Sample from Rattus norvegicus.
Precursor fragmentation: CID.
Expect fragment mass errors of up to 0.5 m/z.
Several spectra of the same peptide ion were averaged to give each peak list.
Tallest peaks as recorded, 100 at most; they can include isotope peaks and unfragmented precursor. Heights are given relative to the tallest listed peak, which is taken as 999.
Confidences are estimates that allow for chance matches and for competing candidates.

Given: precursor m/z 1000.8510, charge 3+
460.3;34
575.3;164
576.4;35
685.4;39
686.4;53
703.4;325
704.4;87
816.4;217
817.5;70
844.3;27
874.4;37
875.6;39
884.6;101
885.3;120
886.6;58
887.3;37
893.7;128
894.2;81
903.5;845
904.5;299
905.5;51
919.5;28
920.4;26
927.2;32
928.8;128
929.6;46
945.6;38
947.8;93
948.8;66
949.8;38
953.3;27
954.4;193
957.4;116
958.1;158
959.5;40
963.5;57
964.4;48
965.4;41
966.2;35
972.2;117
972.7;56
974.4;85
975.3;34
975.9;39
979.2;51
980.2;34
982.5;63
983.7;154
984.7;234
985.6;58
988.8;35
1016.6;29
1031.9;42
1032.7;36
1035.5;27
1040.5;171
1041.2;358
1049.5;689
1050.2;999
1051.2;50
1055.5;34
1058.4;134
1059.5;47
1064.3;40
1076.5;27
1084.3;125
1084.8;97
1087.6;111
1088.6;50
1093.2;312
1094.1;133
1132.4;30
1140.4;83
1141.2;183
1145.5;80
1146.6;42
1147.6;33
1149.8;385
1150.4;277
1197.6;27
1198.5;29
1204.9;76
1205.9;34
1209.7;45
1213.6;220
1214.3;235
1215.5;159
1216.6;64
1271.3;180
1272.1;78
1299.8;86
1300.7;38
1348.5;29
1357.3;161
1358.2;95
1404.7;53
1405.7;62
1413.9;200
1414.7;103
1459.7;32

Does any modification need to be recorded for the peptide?
No, none to report.

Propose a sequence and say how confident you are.
HQPLAQAQALSPLEDSVQAISLQDGDLR [99%]

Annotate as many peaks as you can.
460.3 [y4]; 575.3 [y5]; 576.4 [y5 isotope]; 685.4 [y6-H2O]; 703.4 [y6]; 704.4 [y6 isotope]; 816.4 [y7]; 817.5 [y7 isotope]; 874.4 [b8]; 884.6 [b17-H2O++]; 893.7 [b17++]; 903.5 [y8]; 904.5 [y8 isotope]; 928.8 [y17++]; 945.6 [b9]; 957.4 [b18++]; 972.2 [y18++]; 1016.6 [y9]; 1040.5 [b10-H2O or b20-H2O++]; 1049.5 [b20++]; 1058.4 [b10]; 1059.5 [b10 isotope]; 1064.3 [y20++]; 1084.3 [b21-H2O++]; 1087.6 [y10]; 1088.6 [y10 isotope]; 1093.2 [b21++]; 1145.5 [b11]; 1146.6 [b11 isotope]; 1149.8 [b22++]; 1197.6 [y11-H2O]; 1213.6 [b23++]; 1271.3 [b24++]; 1299.8 [b25++]; 1357.3 [b26++]; 1413.9 [b27++]